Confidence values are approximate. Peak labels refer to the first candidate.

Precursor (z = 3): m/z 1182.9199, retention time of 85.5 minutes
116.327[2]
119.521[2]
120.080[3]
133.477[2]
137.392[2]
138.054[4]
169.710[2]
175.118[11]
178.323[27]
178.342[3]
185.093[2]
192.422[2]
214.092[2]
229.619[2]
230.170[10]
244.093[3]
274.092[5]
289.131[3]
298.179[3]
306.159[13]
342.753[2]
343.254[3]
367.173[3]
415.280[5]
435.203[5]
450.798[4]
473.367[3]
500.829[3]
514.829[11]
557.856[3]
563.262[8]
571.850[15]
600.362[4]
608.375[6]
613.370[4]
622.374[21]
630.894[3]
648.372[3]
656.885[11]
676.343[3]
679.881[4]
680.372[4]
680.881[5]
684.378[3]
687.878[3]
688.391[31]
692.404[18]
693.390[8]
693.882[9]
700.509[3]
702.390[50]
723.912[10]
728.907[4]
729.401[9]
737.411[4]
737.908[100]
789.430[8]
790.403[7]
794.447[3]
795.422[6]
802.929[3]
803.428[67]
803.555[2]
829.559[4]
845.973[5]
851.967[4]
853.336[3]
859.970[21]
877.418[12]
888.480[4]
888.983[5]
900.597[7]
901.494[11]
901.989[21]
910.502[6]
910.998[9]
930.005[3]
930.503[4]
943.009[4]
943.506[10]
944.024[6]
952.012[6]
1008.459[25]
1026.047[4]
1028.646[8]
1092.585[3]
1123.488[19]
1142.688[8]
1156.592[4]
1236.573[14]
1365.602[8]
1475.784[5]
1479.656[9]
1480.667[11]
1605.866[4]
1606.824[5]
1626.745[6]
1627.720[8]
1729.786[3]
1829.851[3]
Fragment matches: 175.12: y1; 306.16: y2; 435.20: y3; 563.26: y4; 676.34: y5; 877.42: y7; 1008.46: y8; 1123.49: y9; 1236.57: y10; 1365.60: y11; 1479.66: y12; 1626.75: y13; 343.25: b1; 700.51: b2; 829.56: b3; 415.28: b3++; 900.60: b4; 450.80: b4++; 1028.65: b5; 514.83: b5++; 1142.69: b6; 571.85: b6++; 622.37: b7++; 702.39: b8++; 737.91: b9++; 1605.87: b10; 803.43: b10++; 859.97: b11++; 910.50: b12++; 289.13: y2-NH3; 613.37: b7-H2O++; 693.39: b8-H2O++; 693.88: b8-NH3++; 728.91: b9-H2O++; 729.40: b9-NH3++; 901.49: b12-H2O++; 901.99: b12-NH3++; 952.01: b13-H2O++; 1026.05: b14-NH3++; 244.09: internal NE; 120.08: F immonium; 230.17: intact tag; 911.00: b12++ 13C; 1480.67: y12 13C
Best match: [TMT6plex]-LK[TMT6plex]EAQNTC[Carbamidomethyl]AMLTTFNEIDMSNIQEMR
Chance of being right: 0.99
Alternative assignments: none found
Mods: a TMT 6/10/11-plex tag on the N-terminus, a TMT 6/10/11-plex tag on K2 and carbamidomethylation on C8
Elemental formula: C143[13C]8H250N38[15N]2O49S4
Calculated mass: 3545.7392 Da
Error: -0.4 ppm
Matched intensity: 67%
Cleavages seen: 24 of 25
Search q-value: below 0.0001
From protein: Dihydrolipoyllysine-residue succinyltransferase component of 2-oxoglutarate dehydrogenase complex, mitochondrial (DLST, P36957)
Protein positions: 238-263
Species: Homo sapiens
Neutral mass: 3545.738 Da
Order not fixed by the main ion series: S20-N21

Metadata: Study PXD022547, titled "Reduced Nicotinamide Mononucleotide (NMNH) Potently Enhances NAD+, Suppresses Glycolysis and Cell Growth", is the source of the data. Species: Homo sapiens. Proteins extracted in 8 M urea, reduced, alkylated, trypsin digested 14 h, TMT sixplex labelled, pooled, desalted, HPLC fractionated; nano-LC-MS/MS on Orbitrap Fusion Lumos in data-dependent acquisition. Experimental condition: material: cultured cells. The digestion used trypsin. Recorded with HCD fragmentation (instrument: Orbitrap Fusion Lumos).